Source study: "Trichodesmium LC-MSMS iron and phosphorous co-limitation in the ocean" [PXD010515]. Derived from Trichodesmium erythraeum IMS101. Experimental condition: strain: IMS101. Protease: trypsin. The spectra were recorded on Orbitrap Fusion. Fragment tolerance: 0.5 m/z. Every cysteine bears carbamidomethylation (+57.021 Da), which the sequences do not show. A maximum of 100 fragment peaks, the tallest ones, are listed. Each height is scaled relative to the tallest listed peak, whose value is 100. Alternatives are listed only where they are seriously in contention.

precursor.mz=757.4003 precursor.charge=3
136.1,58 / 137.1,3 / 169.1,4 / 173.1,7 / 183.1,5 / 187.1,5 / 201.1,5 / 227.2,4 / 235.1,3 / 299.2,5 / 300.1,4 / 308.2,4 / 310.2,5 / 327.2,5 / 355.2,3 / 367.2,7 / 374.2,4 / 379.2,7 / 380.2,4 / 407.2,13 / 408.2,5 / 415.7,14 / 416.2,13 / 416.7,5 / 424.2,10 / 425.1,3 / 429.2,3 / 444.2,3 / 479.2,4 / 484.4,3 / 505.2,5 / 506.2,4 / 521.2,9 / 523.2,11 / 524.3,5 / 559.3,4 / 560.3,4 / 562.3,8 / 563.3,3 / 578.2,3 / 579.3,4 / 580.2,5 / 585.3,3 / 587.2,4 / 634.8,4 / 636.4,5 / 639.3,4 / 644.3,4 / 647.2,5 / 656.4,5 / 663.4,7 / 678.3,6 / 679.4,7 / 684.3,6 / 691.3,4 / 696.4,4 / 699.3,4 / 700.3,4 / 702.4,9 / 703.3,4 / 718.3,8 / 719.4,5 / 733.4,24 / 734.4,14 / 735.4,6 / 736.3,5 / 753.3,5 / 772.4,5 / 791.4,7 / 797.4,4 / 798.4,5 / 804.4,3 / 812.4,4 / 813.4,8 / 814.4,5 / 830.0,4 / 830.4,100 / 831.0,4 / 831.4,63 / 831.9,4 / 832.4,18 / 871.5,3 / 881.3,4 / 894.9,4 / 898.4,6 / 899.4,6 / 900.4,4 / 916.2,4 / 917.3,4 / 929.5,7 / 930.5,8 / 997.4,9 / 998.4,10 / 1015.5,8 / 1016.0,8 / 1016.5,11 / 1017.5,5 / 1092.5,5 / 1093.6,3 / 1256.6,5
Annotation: 310.2 [y2 +YK]; 424.2 [y3 +N]; 523.2 [y4 +V]; 636.4 [y5 +I]; 733.4 [y6 +P]; 830.4 [y7 +P]; 415.7 [y7^2]; 929.5 [y8 +V]; 1092.5 [y9 +Y]; 201.1 [b2 +TV]; 429.2 [b5 +GNG]; 696.4 [b8 +PAV]; 753.3 [b9 +G]; 1015.5 [b11 +YV]; 407.2 [y3-NH3]; 505.2 [y4-H2O]; 812.4 [y7-H2O]; 813.4 [y7-NH3]; 579.3 [b7-H2O]; 580.2 [b7-NH3]; 679.4 [b8-NH3]; 898.4 [b10-H2O]; 997.4 [b11-H2O]; 173.1 [a2]; 998.4 [b11-NH3 or y18-NH3^2]; 136.1 [imm(Y)]; 408.2 [y3-NH3 iso1]; 425.1 [y3 iso1]; 524.3 [y4 iso1]; 734.4 [y6 iso1]; 814.4 [y7-NH3 iso1]; 1093.6 [y9 iso1]
Putative peptide: TVGNGPAVGYVYYVPPIVNYK
Chance of being right: 99%
Chemical formula: C109H160N24O29 | Calculated monoisotopic mass: 2269.1783 Da | Precursor mass error: +0.3 ppm | Share of listed intensity explained: 48% | From protein: NAD(P)H-quinone oxidoreductase subunit N (ndhN, Q110A6) | Position in protein: 75-95 | Order not shown by the fragments: T1-V2, G3-G5, P6-V8, Y10-V11, Y20-K21